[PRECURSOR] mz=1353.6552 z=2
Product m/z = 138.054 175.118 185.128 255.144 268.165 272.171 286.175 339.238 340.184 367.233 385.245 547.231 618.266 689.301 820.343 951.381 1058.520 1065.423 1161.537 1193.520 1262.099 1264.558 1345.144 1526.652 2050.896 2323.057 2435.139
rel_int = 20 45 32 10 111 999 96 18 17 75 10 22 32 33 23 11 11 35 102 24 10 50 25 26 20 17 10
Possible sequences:
- ALTVPELTQQVFDAKNMMAAC(cam)DPR (confidence 0.99)
Elemental formula: C115H188N32O37S3
Theoretical neutral mass: 2705.2975 Da
Matched intensity: 95%
Backbone bonds with an ion: 14 of 23
Protein's organism: Homo sapiens
Neutral mass: 2705.296 Da
Residues the ladder does not order: A1-L2, P5-V11, F12-D13, C21-D22
Peak identities: 175.118 [y1]; 185.128 [b2]; 255.144 [y2-NH3]; 268.165 [b3-H2O]; 272.171 [y2]; 286.175 [b3]; 340.184 [internal-PEL]; 367.233 [b4-H2O]; 385.245 [b4]; 547.231 [y4]; 618.266 [y5]; 689.301 [y6]; 820.343 [y7]; 951.381 [y8]; 1065.423 [y9]; 1161.537 [y20²⁺]; 1193.520 [y10]; 1264.558 [y11]; 1345.144 [prec-NH3²⁺]; 1526.652 [y13]; 2435.139 [b22]

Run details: The sample was obtained from Homo sapiens. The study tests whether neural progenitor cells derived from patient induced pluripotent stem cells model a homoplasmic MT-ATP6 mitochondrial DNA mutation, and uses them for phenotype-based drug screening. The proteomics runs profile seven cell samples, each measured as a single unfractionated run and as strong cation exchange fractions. Experimental condition: method: strong cation exchange fractionation; extract: strong cation exchange peptide fraction; fraction: SCX fraction X. The proteins underwent trypsin digestion. Fragmentation was done with HCD.